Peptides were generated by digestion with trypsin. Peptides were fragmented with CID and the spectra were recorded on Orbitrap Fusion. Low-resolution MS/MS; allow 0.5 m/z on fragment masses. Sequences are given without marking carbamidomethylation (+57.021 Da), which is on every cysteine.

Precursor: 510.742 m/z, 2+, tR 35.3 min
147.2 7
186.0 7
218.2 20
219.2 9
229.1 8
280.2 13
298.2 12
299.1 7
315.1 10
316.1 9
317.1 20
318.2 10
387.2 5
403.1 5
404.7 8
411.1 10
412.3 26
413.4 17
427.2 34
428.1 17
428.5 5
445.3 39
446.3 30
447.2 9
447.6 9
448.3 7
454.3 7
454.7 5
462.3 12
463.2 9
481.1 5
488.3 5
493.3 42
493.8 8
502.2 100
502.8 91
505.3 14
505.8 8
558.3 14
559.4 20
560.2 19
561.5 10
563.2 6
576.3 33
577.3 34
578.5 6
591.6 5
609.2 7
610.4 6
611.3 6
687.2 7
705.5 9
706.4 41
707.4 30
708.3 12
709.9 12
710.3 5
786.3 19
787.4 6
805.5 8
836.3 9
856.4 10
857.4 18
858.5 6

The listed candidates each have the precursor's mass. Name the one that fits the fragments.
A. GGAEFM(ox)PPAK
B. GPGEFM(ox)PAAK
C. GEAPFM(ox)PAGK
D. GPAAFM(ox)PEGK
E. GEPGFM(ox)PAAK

The answer is A. Number of matched b and y ions: 10 for A, 4 for B, 2 for C, 3 for D and 3 for E.

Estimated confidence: near certain
Annotation:
y6	706.4
y4	412.3
y2	218.2
y5	559.4
y5++	280.2
b5	462.3
y3-NH3 or b4-NH3	298.2
b4	315.1
b9-H2O	856.4
b6	609.2
y1	147.2
b3	186.0